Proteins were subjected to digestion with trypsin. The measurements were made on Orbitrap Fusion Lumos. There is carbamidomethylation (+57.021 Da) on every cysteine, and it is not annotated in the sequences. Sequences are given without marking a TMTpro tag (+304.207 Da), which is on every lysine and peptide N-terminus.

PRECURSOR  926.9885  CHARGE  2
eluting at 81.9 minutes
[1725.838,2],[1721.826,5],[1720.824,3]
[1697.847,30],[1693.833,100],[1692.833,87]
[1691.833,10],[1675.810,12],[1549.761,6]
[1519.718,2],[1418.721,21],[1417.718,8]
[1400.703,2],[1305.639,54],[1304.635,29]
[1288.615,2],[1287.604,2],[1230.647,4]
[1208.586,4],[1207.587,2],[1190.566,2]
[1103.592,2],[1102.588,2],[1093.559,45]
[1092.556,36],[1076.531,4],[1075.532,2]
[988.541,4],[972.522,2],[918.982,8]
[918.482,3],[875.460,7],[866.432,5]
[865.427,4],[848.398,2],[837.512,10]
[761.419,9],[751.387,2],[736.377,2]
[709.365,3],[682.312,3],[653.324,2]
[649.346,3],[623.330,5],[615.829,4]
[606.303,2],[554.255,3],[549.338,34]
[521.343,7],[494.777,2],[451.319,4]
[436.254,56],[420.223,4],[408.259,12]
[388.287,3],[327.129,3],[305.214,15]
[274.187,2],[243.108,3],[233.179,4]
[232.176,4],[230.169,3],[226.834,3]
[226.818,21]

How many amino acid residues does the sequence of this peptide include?
Number of residues: 12.

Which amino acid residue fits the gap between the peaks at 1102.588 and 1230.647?
A residue mass of 128.059, that of glutamine (Q), matches the observed gap of 128.059.

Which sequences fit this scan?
{"MLPDNINQWYVR": 0.99}

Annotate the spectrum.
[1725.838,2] none,[1721.826,5] none,[1720.824,3] none
[1697.847,30] none,[1693.833,100] none,[1692.833,87] none
[1691.833,10] none,[1675.810,12] none,[1549.761,6] none
[1519.718,2] none,[1418.721,21] none,[1417.718,8] y11
[1400.703,2] y11-NH3,[1305.639,54] none,[1304.635,29] y10
[1288.615,2] y10-NH3 M+1,[1287.604,2] y10-NH3,[1230.647,4] b8
[1208.586,4] y9 M+1,[1207.587,2] y9,[1190.566,2] y9-NH3
[1103.592,2] b7 M+1,[1102.588,2] b7,[1093.559,45] y8 M+1
[1092.556,36] y8,[1076.531,4] none,[1075.532,2] y8-NH3
[988.541,4] b6,[972.522,2] none,[918.982,8] none
[918.482,3] precursor-NH3^2,[875.460,7] b5,[866.432,5] none
[865.427,4] y6,[848.398,2] y6-NH3,[837.512,10] none
[761.419,9] b4,[751.387,2] y5,[736.377,2] none
[709.365,3] y11^2,[682.312,3] internal PDNINQ,[653.324,2] none
[649.346,3] none,[623.330,5] y4,[615.829,4] none
[606.303,2] y4-NH3,[554.255,3] internal PDNIN,[549.338,34] b2
[521.343,7] a2,[494.777,2] none,[451.319,4] none
[436.254,56] b1,[420.223,4] y3-NH3,[408.259,12] a1
[388.287,3] none,[327.129,3] internal PDN,[305.214,15] tag ion
[274.187,2] y2,[243.108,3] none,[233.179,4] none
[232.176,4] none,[230.169,3] none,[226.834,3] none
[226.818,21] none

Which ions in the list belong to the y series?
y2, y4, y5, y6, y8, y9, y10 and y11.

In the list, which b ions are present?
b1, b2, b4, b5, b6, b7 and b8.